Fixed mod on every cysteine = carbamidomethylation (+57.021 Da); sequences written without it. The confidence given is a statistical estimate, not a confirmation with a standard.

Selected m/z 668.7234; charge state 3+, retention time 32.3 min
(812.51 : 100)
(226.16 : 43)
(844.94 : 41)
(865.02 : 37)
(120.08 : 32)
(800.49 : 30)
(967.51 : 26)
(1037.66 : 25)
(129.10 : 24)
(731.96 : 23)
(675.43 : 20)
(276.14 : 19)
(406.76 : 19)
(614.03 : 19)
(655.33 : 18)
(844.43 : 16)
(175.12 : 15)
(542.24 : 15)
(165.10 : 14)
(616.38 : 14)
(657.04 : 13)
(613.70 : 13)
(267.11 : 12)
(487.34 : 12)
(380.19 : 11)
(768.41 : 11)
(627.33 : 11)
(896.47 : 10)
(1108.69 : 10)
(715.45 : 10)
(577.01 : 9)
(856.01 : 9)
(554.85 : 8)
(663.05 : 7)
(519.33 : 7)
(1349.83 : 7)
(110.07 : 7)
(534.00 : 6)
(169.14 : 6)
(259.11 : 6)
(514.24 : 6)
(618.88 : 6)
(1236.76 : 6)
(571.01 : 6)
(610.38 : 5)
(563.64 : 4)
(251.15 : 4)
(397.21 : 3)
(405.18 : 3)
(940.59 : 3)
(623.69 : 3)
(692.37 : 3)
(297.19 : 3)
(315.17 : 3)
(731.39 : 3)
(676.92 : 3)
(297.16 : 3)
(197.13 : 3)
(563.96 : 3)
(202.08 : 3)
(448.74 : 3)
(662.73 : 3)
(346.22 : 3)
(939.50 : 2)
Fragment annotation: 175.12 y1 +R, 487.34 y4 +AIK, 616.38 y5 +E, 715.45 y6 +V, 812.51 y7 +P, 406.76 y7^2, 940.59 y8 +K, 1037.66 y9 +P, 519.33 y9^2, 1108.69 y10 +A, 554.85 y10^2, 1236.76 y11 +Q, 618.88 y11^2, 1349.83 y12 +I, 675.43 y12^2, 731.96 y13^2 +I, 800.49 y14^2 +H, 534.00 y14^3, 865.02 y15^2 +E, 577.01 y15^3, 276.14 b2 +FQ, 405.18 b3 +E, 542.24 b4 +H, 655.33 b5 +I, 768.41 b6 +I, 896.47 b7 +Q, 448.74 b7^2, 967.51 b8 +A, 856.01 y15-H2O^2, 259.11 b2-NH3, 514.24 a4, 627.33 a5, 662.73 prec-H2O^3, 663.05 prec-NH3^3, 169.14 internal-PV-CO, 197.13 internal-PV, 226.16 internal-PK, 251.15 internal-HI, 267.11 internal-EH, 297.16 internal-QAP, 297.19 internal-APK, 380.19 internal-EHI, 397.21 internal-PVEA, 110.07 imm H, 120.08 imm F
Sequences that fit:
  FQEHIIQAPKPVEAIKR, probability 99%
Share of listed intensity explained: 78%; Bond coverage: 13 of 16; Species: Homo sapiens; Precursor neutral mass: 2003.148 Da; Order not shown by the fragments: F1-Q2, A14-K16

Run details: Source organism: Homo sapiens. Protein digestion was performed with trypsin. Fragmentation technique: HCD.